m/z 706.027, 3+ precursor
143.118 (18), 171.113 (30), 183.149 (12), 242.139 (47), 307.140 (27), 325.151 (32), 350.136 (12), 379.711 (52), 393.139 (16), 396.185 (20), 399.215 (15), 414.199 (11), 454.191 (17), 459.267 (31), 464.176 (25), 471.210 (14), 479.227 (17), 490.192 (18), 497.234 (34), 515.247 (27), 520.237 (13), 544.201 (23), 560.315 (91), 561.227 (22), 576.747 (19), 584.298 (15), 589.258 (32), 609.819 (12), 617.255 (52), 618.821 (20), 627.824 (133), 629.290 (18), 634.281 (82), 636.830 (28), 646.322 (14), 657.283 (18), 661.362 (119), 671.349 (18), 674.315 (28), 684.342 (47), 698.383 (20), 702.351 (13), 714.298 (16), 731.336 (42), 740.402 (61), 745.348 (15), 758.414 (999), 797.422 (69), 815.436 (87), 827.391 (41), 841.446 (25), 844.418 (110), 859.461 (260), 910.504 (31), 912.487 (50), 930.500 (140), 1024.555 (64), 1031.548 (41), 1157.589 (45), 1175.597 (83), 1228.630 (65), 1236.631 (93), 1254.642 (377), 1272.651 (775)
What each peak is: 459.267 (y4); 560.315 (y5 +T); 661.362 (y6 +T); 758.414 (y7 +P); 379.711 (y7++); 859.461 (y8 +T); 930.500 (y9 +A); 1031.548 (y10 +T); 1175.597 (y12 +GS); 1272.651 (y13 +P); 636.830 (y13++); 171.113 (b2 +AV); 520.237 (b5 +AYD); 634.281 (b6 +N); 731.336 (b7 +P); 844.418 (b8 +I); 740.402 (y7-H2O); 841.446 (y8-H2O); 912.487 (y9-H2O); 1157.589 (y12-H2O); 1254.642 (y13-H2O); 627.824 (y13-H2O++); 617.255 (b6-NH3); 827.391 (b8-NH3); 143.118 (a2); 350.136 (AYD internal); 393.139 (YDN internal); 414.199 (PGSTA internal); 464.176 (AYDN internal); 490.192 (YDNP internal); 515.247 (PGSTAT internal)
Candidate sequences:
  AVAYDNPIPGSTATPTTGNLR (0.99)
Modifications: none; Molecular formula: C91H146N26O32; Monoisotopic mass: 2115.0596 Da; Intensity explained: 79%; Bond coverage: 13 of 20; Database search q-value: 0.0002; Precursor neutral mass: 2115.059 Da; Order not fixed by the main ion series: A1-V2, A3-D5, G10-S11, G18-R21

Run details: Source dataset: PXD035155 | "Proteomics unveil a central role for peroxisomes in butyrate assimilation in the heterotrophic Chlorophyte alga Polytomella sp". The biological source of the sample is Polytomella sp. SAG 198.80. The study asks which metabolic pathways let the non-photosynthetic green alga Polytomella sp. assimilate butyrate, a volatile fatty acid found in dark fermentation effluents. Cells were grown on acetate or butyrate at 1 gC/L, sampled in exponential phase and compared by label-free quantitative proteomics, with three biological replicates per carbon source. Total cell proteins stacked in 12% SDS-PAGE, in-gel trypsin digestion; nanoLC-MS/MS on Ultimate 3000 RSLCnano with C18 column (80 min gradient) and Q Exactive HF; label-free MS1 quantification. Digestion of the proteins employed trypsin. Spectrometer: Q Exactive HF.